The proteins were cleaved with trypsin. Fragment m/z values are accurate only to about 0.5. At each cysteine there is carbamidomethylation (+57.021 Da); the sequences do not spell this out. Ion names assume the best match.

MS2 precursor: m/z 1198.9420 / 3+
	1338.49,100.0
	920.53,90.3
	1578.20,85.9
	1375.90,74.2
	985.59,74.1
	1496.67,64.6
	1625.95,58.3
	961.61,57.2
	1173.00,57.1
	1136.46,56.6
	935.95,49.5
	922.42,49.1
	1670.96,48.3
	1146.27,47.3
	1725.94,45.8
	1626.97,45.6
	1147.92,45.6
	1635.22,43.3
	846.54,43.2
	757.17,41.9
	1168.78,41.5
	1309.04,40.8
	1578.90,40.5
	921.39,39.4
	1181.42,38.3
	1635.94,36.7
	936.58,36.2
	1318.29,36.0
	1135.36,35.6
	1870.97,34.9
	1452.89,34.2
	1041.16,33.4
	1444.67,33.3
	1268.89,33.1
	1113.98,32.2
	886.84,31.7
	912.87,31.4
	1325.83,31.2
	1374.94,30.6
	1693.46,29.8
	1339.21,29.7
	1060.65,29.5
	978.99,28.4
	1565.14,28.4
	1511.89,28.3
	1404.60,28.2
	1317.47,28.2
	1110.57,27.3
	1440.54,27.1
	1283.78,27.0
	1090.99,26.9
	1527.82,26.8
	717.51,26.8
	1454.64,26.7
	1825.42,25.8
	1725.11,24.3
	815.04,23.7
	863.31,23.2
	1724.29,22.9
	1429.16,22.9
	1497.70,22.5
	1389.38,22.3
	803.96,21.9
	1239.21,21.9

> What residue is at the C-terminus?
Lysine [K].

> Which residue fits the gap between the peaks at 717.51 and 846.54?
It works out to 129.03, which fits glutamate (E) (residue mass 129.04).

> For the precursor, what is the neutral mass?
3593.804 Da, from (m/z − 1.00728) × 3.

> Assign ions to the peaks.
717.51 = y(6) | 846.54 = y(7) +E | 961.61 = y(8) +D | 1060.65 = y(9) +V | 1325.83 = y(11) +EK[+8.0142] | 1511.89 = y(12) +W | 1625.95 = y(13) +N | 863.31 = y(14) 2+ +V | 912.87 = y(15) 2+ +V | 1136.46 = y(18) 2+ +FWN | 1338.49 = y(22) 2+ | 1444.67 = y(24) 2+ +PD | 920.53 = b(7) | 886.84 = b(14) 2+ | 1870.97 = b(15) +V | 935.95 = b(15) 2+ | 985.59 = b(16) 2+ +V | 1496.67 = b(24) 2+ | 1578.20 = b(25) 2+ +Y | 1635.22 = b(26) 2+ +N | 1147.92 = b(28) 3+ +AT | 921.39 = b(7) iso1 | 1626.97 = y(13) iso1

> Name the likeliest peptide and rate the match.
YQNK[+8.0142]R[+10.0083]PDYIGAFWNVVNWEK[+8.0142]VDELYNATK[+8.0142] 99%